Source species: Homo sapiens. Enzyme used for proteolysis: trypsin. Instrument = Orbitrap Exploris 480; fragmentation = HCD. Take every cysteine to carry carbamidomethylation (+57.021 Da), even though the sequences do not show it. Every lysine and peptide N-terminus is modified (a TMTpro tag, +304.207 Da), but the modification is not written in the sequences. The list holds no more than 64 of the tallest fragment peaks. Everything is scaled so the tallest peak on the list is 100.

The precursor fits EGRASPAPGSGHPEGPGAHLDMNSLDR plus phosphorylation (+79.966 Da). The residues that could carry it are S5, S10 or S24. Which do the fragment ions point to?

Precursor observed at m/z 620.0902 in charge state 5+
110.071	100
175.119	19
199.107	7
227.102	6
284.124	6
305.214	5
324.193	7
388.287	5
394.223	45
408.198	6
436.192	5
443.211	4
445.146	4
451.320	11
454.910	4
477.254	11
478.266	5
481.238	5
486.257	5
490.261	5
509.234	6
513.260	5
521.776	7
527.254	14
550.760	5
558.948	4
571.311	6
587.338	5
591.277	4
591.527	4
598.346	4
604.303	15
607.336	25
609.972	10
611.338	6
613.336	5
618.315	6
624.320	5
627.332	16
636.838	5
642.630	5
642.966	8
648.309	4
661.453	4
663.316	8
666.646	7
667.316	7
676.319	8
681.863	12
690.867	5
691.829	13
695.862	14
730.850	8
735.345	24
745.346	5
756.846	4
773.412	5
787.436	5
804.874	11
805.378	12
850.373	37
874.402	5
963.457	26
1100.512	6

The signal assigned to b5^2+ at 443.211 and b7^2+ at 527.254 is compatible with S5 and not with S10. Agreement with y6 at 735.345, y7 at 850.373 and y8 at 963.457 is found for S5 but not for S24. Site assignment: S5 (EGRAS(+79.97)PAPGSGHPEGPGAHLDMNSLDR).

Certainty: 0.99
Peak annotations:
m/z 110.071: immonium H
m/z 175.119: y1
m/z 199.107: int(PE-CO)
m/z 227.102: int(PE)
m/z 284.124: int(PEG)
m/z 305.214: whole tag
m/z 324.193: b3^2+
m/z 394.223: b5-H3PO4^2+
m/z 436.192: int(PGSGH)
m/z 443.211: b5^2+
m/z 478.266: b7-H3PO4^2+
m/z 490.261: y4
m/z 509.234: int(PEGPGA)
m/z 527.254: b7^2+
m/z 550.760: y9^2+
m/z 591.277: b15^3+
m/z 604.303: y5
m/z 627.332: b11-H3PO4^2+
m/z 642.630: b17^3+
m/z 642.966: b17^3+ 13C
m/z 663.316: y12^2+
m/z 667.316: b11-H2O^2+
m/z 676.319: b11^2+
m/z 691.829: y13^2+
m/z 695.862: b12-H3PO4^2+
m/z 735.345: y6
m/z 787.436: b5-H3PO4
m/z 804.874: y15^2+
m/z 805.378: y15^2+ 13C
m/z 850.373: y7
m/z 963.457: y8
m/z 1100.512: y9